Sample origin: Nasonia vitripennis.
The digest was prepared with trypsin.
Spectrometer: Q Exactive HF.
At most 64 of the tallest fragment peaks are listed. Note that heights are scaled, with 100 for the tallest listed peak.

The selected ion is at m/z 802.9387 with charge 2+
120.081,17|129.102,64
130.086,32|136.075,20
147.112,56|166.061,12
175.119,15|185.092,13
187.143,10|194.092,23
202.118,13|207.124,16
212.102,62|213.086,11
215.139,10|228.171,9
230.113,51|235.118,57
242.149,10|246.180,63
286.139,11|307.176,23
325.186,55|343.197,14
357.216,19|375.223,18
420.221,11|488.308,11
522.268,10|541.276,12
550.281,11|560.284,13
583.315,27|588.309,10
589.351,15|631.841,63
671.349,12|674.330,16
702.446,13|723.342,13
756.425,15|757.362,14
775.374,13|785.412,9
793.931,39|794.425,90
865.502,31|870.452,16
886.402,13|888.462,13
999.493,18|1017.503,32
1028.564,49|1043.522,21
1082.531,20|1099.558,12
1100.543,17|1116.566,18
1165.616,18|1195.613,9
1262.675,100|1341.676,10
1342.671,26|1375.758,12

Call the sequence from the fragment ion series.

Precursor m/z 802.9387 at 2+ works out to 1603.863 Da neutral mass.

y ladder, starting at 19.018 for water plus a proton, read from the C-terminus:
y1 147.112: +128.094 = K
y2 246.180: +99.068 = V
y3 375.223: +129.043 = E
y4 488.308: +113.085 = L/I
y5 589.351: +101.043 = T
y7 865.502: +276.151 = a gap that could be L/I + Y
y8 1028.564: +163.062 = Y
y9 1165.616: +137.052 = H
y10 1262.675: +97.059 = P
y11 1375.758: +113.083 = L/I
Step from the final y ion to the whole peptide (MH+): 229.11 = a gap that could be Q + T

The b ladder begins at 1.007 (a proton) and is read from the N-terminus:
b2 230.113: +229.106 = a gap that could be Q + T
b3 343.197: +113.084 = L/I

So far the sequence reads <229.106>LPHY<276.151>TLEVK, with masses in place of the unread parts. Read L as L or I.

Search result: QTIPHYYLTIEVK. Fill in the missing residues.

229.106: QT, 229.106 by calculation
276.151: YL, 276.147 by calculation
Its calculated mass is 1603.861 Da, and the precursor gives 1603.863.

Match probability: 0.99
Annotated peaks:
  147.112 y_1 +K
  246.180 y_2 +V
  375.223 y_3 +E
  488.308 y_4 +I
  589.351 y_5 +T
  865.502 y_7 +YL
  1028.564 y_8 +Y
  1165.616 y_9 +H
  583.315 y_9(2+)
  1262.675 y_10 +P
  631.841 y_10(2+)
  1375.758 y_11 +I
  230.113 b_2 +QT
  343.197 b_3 +I
  129.102 y_1-18
  130.086 y_1-17
  228.171 y_2-18
  357.216 y_3-18
  212.102 b_2-18
  213.086 b_2-17
  325.186 b_3-18
  560.284 b_5-17
  723.342 b_6-17
  886.402 b_7-17
  999.493 b_8-17
  1099.558 b_9-18
  1100.543 b_9-17
  550.281 b_9-18(2+)
  1341.676 b_11-18
  1342.671 b_11-17
  671.349 b_11-18(2+)
  202.118 a_2
  793.931 prec-18(2+)
  794.425 prec-17(2+)
  187.143 internal TI-28
  207.124 internal PH-28
  215.139 internal TI
  235.118 internal PH
  674.330 internal PHYYL
  775.374 internal PHYYLT
  136.075 Imm-Y